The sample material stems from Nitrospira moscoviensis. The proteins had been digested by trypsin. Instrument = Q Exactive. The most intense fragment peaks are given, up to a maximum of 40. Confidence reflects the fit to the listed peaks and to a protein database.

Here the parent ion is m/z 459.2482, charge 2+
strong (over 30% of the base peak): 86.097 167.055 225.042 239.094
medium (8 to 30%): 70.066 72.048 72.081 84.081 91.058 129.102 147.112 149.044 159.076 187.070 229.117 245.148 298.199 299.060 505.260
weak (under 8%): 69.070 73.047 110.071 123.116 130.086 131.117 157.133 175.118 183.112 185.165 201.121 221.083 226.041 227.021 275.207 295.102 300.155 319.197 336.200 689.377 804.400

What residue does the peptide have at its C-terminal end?
That is lysine (K).

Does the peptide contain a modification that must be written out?
No, none.

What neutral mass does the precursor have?
The neutral mass is 916.482 Da, from (m/z − 1.00728) × 2.

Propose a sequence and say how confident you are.
IDALGETAK, near certain

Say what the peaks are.
y1+: 147.112
y3+: 319.197
y5+: 505.260
y7+: 689.377
y8+: 804.400
b2+: 229.117
b3+: 300.155
y1-H2O+: 129.102
y1-NH3+: 130.086
a2+: 201.121
imm. K-NH3: 84.081
imm. L/I: 86.097

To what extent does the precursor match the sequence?
The error is -5.1 ppm relative to the theoretical m/z of 459.2506.